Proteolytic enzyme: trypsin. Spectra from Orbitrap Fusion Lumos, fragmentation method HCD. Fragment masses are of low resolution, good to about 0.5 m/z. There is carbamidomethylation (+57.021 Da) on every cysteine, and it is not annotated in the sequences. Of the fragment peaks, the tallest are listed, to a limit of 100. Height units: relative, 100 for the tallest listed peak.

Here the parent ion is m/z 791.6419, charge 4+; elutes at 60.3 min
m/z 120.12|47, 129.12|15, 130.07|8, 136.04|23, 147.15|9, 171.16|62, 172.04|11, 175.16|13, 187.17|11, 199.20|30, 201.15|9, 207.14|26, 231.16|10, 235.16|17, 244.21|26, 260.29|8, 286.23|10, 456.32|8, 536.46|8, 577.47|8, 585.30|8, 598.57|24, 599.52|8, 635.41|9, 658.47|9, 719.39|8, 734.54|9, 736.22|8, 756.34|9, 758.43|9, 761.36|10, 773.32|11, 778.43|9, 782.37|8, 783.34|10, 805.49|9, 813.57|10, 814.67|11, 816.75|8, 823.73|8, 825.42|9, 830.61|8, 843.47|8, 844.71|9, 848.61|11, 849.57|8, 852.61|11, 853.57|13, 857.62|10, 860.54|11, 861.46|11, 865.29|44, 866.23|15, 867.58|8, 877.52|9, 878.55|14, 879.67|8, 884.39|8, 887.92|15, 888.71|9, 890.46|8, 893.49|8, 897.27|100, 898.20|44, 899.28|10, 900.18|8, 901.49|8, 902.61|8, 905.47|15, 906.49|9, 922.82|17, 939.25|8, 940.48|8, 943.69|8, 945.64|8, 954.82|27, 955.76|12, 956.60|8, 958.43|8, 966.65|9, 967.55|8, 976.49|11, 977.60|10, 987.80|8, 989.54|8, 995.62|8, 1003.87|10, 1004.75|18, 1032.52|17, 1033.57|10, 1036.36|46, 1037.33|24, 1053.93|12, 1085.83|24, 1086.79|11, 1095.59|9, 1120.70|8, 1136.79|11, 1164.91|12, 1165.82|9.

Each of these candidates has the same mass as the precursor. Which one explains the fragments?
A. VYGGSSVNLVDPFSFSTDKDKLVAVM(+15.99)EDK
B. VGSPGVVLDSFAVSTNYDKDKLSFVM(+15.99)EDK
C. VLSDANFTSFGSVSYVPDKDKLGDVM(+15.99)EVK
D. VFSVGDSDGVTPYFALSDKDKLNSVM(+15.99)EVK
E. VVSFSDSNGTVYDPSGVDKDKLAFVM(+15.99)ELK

Select E (VVSFSDSNGTVYDPSGVDKDKLAFVM(+15.99)ELK).

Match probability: 99%
Matched peaks:
ion	m/z
y16++	897.27
a2	171.16
immonium F	120.12
y18++	1036.36
b2	199.20
y19++	1085.83
immonium Y	136.04
y1-H2O	129.12
y7	853.57
y21++	1164.91
b10-H2O	976.49
y15++	848.61
b3	286.23
y8	966.65
b15++	778.43
y5 or b6	635.41
y1	147.15
y6	782.37
y4	536.46
b9	893.49
y2	260.29